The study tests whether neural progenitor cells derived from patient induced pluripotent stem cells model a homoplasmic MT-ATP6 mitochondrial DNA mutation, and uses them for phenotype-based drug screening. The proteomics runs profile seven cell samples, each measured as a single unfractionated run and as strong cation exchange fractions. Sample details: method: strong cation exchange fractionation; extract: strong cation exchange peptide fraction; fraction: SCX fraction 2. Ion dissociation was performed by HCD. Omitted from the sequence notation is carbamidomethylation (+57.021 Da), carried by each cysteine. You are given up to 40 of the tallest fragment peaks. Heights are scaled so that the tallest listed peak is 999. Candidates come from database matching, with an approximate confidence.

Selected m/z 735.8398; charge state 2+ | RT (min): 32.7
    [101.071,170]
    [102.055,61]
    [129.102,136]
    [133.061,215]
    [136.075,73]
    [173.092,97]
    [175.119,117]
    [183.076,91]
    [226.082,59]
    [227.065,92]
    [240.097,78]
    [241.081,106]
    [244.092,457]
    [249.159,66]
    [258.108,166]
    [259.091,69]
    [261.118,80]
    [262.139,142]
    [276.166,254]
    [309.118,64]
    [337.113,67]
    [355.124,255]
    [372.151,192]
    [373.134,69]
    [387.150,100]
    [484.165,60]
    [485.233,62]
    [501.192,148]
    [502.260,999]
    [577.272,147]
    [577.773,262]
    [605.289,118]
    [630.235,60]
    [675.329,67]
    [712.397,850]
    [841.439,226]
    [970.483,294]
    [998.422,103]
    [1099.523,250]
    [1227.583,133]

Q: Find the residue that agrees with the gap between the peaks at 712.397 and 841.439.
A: The interval measures 129.042 and matches glutamate (E), residue mass 129.043.

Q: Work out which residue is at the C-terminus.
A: R, that is, arginine.

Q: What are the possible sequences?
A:
  DQQEEEPIPETR: 0.99

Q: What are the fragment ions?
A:
Q immonium: 101.07
E immonium: 102.06
y1: 175.12
b2-H2O: 226.08
b2-NH3: 227.07
int QE-H2O: 240.10
int EE-H2O: 241.08
b2: 244.09
int QE: 258.11
int EE: 259.09
y2: 276.17
b3-NH3: 355.12
b3: 372.15
int QEE: 387.15
b4-NH3: 484.17
y4-NH3: 485.23
b4: 501.19
y4: 502.26
y10-H2O++: 605.29
b5: 630.24
y6: 712.40
y7: 841.44
y8: 970.48
y9: 1099.52
y10: 1227.58